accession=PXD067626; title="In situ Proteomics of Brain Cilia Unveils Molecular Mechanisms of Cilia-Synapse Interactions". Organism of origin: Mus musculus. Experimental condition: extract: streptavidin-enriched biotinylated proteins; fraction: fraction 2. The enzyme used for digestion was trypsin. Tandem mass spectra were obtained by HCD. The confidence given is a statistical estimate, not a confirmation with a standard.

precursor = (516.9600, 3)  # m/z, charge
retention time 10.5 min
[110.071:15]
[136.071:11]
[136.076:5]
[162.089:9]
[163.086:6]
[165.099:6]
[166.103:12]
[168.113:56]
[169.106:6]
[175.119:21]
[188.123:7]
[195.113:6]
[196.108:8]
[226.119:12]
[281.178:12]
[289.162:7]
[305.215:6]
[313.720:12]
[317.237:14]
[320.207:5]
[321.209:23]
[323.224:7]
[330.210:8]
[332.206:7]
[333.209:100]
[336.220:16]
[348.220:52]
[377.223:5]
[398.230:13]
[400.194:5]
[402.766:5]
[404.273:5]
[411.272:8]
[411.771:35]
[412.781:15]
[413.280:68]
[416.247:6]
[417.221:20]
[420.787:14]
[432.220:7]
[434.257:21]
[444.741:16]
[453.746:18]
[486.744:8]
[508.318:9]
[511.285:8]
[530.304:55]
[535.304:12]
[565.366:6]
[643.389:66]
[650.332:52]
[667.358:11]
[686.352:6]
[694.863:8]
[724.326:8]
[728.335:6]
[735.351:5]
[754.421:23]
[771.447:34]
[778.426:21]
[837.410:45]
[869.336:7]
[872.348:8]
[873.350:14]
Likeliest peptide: ETDK(+304.21)QILQNR 99%
Elemental formula: C59[13C]7H114N18[15N]2O22; Calculated monoisotopic mass: 1547.8592 Da; Mass error: -0.7 ppm; Share of listed intensity explained: 27%; Cleavages seen: 6 of 9; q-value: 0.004; Protein match: Unconventional myosin-VI (Myo6, Q64331); Location: 286-295; Protein's organism: Mus musculus; Precursor neutral mass: 1547.858 Da; Order not shown by the fragments: E1-K4
Fragment ions: y1 = 175.12; y2 = 289.16; y3 = 417.22; y4 = 530.30; y5 = 643.39; y6 = 771.45; b4 = 778.43; b5²⁺ = 453.75; y3-NH3 = 400.19; y6-NH3 = 754.42; b5-H2O²⁺ = 444.74; precursor-NH3³⁺ = 511.29; cleaved tag = 305.22